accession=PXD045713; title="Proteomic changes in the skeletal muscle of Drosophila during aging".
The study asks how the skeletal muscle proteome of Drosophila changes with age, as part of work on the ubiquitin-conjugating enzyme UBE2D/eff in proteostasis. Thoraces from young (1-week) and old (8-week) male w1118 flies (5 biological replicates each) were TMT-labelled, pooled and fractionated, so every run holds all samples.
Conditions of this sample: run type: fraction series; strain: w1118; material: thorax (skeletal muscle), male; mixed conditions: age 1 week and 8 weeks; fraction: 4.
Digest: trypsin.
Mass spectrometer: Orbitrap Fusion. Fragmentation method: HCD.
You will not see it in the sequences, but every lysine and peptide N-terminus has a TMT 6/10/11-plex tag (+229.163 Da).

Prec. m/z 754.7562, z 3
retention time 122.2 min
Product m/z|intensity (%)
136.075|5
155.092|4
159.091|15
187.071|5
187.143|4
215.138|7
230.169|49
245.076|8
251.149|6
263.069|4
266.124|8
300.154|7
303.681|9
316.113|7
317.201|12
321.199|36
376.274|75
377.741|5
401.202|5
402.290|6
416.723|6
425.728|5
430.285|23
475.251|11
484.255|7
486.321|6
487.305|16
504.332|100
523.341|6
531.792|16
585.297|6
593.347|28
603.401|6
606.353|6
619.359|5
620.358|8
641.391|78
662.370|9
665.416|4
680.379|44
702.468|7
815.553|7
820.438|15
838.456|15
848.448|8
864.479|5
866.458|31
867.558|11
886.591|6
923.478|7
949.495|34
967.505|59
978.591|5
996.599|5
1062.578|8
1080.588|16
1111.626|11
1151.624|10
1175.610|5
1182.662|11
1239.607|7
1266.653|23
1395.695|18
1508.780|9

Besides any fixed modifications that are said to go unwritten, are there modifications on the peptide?
No modification to report.

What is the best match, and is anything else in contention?
SIYSWTIADELLHQK, 0.99

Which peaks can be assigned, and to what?
y1 +K at 376.274, y2 +Q at 504.332, y3 +H at 641.391, y3(2+) at 321.199, y4(2+) +L at 377.741, y5 +L at 867.558, y6 +E at 996.599, y7 +D at 1111.626, y8 +A at 1182.662, b1 +S at 317.201, b2 +I at 430.285, b3 +Y at 593.347, b4 +S at 680.379, b5 +W at 866.458, b6 +T at 967.505, b7 +I at 1080.588, b8 +A at 1151.624, b9 +D at 1266.653, b10 +E at 1395.695, b11 +L at 1508.780, y2-H2O at 486.321, y2-NH3 at 487.305, y6-H2O at 978.591, b4-H2O at 662.370, b5-H2O at 848.448, b6-H2O at 949.495, b7-H2O at 1062.578, a2 at 402.290, internal AD at 187.071, internal TI-CO at 187.143, internal TI at 215.138, internal DE at 245.076, internal LH at 251.149, internal HQ at 266.124, internal IAD at 300.154, internal ADE at 316.113, internal TIAD at 401.202, immonium Y at 136.075, immonium W at 159.091, whole tag at 230.169

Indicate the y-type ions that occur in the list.
y1, y2, y3, y4, y5, y6, y7 and y8.

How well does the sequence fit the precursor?
Calc. m/z 754.7560, error +0.3 ppm.

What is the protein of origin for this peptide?
Transportin-3 (Tnpo-SR, Q9VQG0), residues 38 to 52.